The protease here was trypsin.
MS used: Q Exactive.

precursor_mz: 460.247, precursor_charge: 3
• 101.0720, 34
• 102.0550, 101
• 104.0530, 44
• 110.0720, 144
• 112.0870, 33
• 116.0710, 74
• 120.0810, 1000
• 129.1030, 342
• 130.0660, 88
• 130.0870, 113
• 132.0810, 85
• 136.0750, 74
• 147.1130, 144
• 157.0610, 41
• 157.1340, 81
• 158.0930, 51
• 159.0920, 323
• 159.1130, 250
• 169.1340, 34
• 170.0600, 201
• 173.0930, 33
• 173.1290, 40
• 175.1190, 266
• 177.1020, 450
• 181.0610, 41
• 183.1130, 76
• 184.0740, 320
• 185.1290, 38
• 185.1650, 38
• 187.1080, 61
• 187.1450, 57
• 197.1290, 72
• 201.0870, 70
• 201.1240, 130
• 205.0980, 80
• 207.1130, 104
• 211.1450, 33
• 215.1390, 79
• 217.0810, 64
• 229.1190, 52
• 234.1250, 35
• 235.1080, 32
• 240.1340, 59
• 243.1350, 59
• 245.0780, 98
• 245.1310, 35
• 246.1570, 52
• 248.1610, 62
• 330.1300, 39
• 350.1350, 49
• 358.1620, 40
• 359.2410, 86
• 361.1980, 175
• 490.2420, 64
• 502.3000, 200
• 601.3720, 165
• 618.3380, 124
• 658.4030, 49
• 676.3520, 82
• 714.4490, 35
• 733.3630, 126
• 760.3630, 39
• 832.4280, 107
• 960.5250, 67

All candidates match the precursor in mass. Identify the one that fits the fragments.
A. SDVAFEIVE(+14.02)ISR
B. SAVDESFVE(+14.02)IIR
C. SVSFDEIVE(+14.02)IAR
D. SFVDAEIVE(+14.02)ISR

The answer is C. b and y ions that find a matching peak: 1 for A, 1 for B, 7 for C and 2 for D.

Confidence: good
Peak labels: 102.0550: imm(E); 112.0870: imm(R-NH3); 120.0810: imm(F); 158.0930: y1-NH3+; 159.1130: a2+; 175.1190: y1+; 187.1080: b2+; 246.1570: y2+; 350.1350: internal SFD; 358.1620: internal DEI; 359.2410: y3+; 502.3000: y4+; 601.3720: y5+; 714.4490: y6+